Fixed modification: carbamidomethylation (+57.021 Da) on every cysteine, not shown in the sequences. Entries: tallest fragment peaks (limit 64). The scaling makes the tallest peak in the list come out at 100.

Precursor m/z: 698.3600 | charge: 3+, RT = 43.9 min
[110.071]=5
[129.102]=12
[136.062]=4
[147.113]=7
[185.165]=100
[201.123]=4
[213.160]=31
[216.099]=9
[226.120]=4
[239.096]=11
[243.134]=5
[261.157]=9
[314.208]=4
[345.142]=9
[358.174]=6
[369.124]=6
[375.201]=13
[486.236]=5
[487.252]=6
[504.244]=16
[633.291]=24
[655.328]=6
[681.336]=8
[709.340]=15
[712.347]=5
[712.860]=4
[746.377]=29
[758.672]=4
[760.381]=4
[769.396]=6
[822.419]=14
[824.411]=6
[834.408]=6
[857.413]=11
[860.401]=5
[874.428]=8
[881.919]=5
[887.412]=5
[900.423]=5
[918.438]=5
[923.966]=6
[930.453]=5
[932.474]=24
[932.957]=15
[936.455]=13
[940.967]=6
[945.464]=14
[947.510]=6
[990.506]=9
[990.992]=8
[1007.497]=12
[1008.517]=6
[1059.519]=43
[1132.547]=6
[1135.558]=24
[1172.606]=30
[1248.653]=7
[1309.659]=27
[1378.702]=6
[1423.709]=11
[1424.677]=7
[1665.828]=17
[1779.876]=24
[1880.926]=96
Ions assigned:
147.113,y1
261.157,y2
375.201,y3
504.244,y4
633.291,y5
746.377,y6
874.428,y7
945.464,y8
1059.519,y9
1172.606,y10
1309.659,y11
655.328,y11^2
1423.709,y12
712.347,y12^2
1665.828,y14
1779.876,y15
1880.926,y16
940.967,y16^2
990.506,y17^2
213.160,b2
314.208,b3
129.102,y1-H2O
358.174,y3-NH3
486.236,y4-H2O
857.413,y7-NH3
760.381,y13-NH3^2
824.411,y14-H2O^2
881.919,y15-NH3^2
185.165,a2
201.123,int(VT)
216.099,int(TN)
243.134,int(EL)
345.142,int(TNE)
110.071,imm H
Hits:
  LVTNELNHLNAQLEENNK	high, 99%
Modified residues: none
Formula: C88H145N27O32
Calculated mass: 2092.0549 Da
Error: +1.6 ppm
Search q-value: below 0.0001

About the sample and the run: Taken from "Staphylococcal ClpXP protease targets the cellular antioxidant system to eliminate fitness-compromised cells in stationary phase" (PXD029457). The sample was taken from Staphylococcus aureus. The digest was prepared with trypsin. MS/MS acquired on Orbitrap Fusion Lumos.